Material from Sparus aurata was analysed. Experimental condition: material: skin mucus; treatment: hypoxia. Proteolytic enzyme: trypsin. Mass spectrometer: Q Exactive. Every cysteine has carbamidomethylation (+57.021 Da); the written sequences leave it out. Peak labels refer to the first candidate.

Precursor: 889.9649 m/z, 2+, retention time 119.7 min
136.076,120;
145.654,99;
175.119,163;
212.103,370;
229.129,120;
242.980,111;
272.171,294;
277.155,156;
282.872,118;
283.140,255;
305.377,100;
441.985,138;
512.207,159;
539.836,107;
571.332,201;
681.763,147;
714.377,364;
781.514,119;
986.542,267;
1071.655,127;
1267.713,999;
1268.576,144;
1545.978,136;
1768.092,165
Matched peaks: 175.119 -> y1 | 571.332 -> y4 | 986.542 -> y8 | 1267.713 -> y11 | 512.207 -> b5 | 283.140 -> internal-PNA
Proposed sequence: NDPNAPALSQLSPWIR - 90%
Mods: none
Calculated monoisotopic mass: 1777.9111 Da
Precursor error: +2.3 ppm
Cleavages seen: 4 of 15
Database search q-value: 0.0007